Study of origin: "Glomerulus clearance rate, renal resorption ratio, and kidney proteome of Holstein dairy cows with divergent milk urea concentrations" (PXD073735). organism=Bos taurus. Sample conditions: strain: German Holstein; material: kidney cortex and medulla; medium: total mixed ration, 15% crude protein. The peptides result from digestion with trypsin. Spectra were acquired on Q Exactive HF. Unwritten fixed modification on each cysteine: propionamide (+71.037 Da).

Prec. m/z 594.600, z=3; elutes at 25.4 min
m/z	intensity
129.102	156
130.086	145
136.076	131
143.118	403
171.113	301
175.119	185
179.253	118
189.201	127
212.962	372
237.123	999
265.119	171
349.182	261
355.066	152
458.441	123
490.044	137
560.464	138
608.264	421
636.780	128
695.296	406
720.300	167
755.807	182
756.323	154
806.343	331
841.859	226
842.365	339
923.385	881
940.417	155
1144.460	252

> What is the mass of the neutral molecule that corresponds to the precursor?
It is 1780.778 Da, since (m/z − 1.00728) × 3 gives that value.

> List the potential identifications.
1) VATATGHCGAFSGSDSSR (prob. 0.99)

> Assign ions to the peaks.
143.118 is a2; 171.113 is b2; 175.119 is y1; 349.182 is y3; 608.264 is y6; 695.296 is y7; 720.300 is y14++; 755.807 is y15++; 806.343 is y16++; 841.859 is y17++; 842.365 is y8; 940.417 is b10; 1144.460 is y11

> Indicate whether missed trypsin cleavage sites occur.
Zero missed sites.

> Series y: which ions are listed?
y1, y3, y6, y7, y8, y11, y14, y15, y16 and y17.

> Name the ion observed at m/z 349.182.
m/z 349.182: y3, the last 3 residues (SSR), charge 1+.

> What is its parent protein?
Constitutive coactivator of PPAR-gamma-like protein 1 (FAM120A, A6H7H1), residues 908 to 925.